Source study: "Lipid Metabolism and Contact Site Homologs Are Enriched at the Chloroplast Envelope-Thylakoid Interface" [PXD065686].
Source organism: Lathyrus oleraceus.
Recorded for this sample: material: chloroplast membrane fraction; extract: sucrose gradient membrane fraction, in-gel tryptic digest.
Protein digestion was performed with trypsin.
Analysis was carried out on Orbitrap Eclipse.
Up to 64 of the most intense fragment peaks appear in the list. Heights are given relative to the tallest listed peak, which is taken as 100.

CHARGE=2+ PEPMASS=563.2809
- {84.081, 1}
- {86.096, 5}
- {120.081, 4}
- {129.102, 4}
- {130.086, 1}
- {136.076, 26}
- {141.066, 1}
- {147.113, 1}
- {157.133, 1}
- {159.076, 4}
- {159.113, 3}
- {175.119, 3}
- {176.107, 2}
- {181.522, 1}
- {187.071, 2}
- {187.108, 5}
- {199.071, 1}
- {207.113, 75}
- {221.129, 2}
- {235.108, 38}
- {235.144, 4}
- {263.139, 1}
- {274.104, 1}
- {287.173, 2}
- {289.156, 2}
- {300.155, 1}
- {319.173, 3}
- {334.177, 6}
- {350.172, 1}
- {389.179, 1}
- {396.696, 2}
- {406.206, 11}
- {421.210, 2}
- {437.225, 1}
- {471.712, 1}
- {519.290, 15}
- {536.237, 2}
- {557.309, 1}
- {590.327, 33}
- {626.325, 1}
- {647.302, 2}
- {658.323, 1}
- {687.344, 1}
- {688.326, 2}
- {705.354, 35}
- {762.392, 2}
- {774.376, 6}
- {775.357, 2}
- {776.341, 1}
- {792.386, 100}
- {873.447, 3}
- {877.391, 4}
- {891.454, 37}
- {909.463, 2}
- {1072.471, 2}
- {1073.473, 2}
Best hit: AYVSDALSSGR
Posterior probability: 99%
Alternatives: nothing close
Mods: none
Chemical formula: C47H76N14O18
Intensity explained: 91%
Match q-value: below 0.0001
Observed mass: 1124.547 Da
Stretches of unproven order: A1-Y2, S9-G10
Identified fragments: 175.119 is y1, 319.173 is y3, 406.206 is y4, 519.290 is y5, 590.327 is y6, 705.354 is y7, 792.386 is y8, 396.696 is y8 2+, 891.454 is y9, 235.108 is b2, 334.177 is b3, 421.210 is b4, 536.237 is b5, 389.179 is y4-NH3, 687.344 is y7-H2O, 688.326 is y7-NH3, 774.376 is y8-H2O, 775.357 is y8-NH3, 873.447 is y9-H2O, 437.225 is y9-H2O 2+, 207.113 is a2, 159.076 is int DA-CO, 159.113 is int VS-CO, 187.071 is int DA, 187.108 is int VS, 235.144 is int YV-CO, 263.139 is int YV, 274.104 is int SDA, 300.155 is int DAL, 350.172 is int YVS, 86.096 is imm. L/I, 136.076 is imm. Y